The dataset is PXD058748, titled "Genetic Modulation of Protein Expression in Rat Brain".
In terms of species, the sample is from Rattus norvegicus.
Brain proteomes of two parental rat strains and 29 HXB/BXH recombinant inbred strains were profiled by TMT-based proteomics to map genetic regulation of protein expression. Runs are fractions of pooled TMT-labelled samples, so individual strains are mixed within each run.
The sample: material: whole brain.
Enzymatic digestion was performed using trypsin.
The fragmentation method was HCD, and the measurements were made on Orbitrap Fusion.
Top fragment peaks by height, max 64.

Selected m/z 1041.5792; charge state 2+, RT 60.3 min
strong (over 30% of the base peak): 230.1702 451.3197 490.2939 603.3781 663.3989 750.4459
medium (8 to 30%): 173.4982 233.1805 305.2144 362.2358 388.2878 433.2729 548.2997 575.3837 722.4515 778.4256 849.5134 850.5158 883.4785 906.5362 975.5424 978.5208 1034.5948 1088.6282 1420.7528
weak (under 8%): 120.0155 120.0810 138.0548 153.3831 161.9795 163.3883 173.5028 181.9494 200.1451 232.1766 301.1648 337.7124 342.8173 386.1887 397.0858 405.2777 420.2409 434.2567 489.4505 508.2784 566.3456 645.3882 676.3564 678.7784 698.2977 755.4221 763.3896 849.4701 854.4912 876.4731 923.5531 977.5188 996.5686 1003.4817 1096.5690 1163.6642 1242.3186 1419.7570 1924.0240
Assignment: [TMTpro]-GAGLFVGQAGAADPDK[TMTpro], confident, 99%
Molecular formula: C80[13C]14H150N20[15N]4O28; Calculated monoisotopic mass: 2081.1402 Da; Mass error: +1.7 ppm; Backbone bonds with an ion: 14 of 15; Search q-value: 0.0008; Source protein: Collagen alpha-1(XVIII) chain (Col18a1, A0A8I6GLR1); Location: 657-672; Organism: Rattus norvegicus; Neutral mass: 2081.144 Da; Order taken from the database: G10-A11
Matched peaks:
* 663.3989 = y3
* 451.3197 = y1
* 603.3781 = b4
* 490.2939 = b3
* 750.4459 = b5
* 305.2144 = tag ion
* 362.2358 = b1
* 433.2729 = b2
* 850.5158 = b6 13C
* 849.5134 = b6
* 1034.5948 = b8
* 575.3837 = a4
* 722.4515 = a5
* 778.4256 = y4
* 906.5362 = b7
* 978.5208 = y7 13C
* 977.5188 = y7
* 566.3456 = y2
* 405.2777 = a2
* 1419.7570 = b13
* 645.3882 = y3-H2O
* 849.4701 = y5
* 120.0810 = immonium F